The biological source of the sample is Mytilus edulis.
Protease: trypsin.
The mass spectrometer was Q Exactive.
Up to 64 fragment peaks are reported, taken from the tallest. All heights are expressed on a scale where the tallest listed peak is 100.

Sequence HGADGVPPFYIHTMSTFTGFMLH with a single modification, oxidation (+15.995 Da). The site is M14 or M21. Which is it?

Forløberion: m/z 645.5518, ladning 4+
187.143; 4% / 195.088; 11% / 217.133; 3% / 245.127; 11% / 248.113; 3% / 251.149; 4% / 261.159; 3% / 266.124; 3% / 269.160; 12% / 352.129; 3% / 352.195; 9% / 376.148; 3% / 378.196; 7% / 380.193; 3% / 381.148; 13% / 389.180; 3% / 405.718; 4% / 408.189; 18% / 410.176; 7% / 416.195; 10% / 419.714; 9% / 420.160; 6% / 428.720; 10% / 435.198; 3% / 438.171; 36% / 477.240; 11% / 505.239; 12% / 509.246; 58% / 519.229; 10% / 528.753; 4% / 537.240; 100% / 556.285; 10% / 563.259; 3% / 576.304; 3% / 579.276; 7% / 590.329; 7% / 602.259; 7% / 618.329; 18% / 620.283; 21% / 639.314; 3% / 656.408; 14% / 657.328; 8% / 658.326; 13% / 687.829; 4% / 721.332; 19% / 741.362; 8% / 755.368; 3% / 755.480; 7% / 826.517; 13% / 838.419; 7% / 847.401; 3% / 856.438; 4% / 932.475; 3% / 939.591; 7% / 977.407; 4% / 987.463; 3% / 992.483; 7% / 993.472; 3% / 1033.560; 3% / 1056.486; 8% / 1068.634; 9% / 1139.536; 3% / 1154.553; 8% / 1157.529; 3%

The assignment to M21 agrees with y3 at 416.195, y5 at 620.283 and y6 at 721.332, while the assignment to M14 does not. The site is M21, that is, HGADGVPPFYIHTMSTFTGFM[+15.9949]LH.

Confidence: firm, 99%
Interpreted peaks:
269.160 y2
416.195 y3
563.259 y4
620.283 y5
721.332 y6
1056.486 y9
1157.529 y20^2
195.088 b2
266.124 b3
381.148 b4
438.171 b5
537.240 b6
1154.553 b11
251.149 y2-H2O
352.195 y3-CH4SO
556.285 y5-CH4SO
657.328 y6-CH4SO
992.483 y9-CH4SO
248.113 b3-H2O
420.160 b5-H2O
519.229 b6-H2O
687.829 b13-H2O^2
847.401 b16-H2O^2
410.176 a5
509.246 a6
217.133 int. PF-CO
245.127 int. PF
352.129 int. GFM[+15.9949]
408.189 int. PFY
505.239 int. PPFY
618.329 int. PPFYI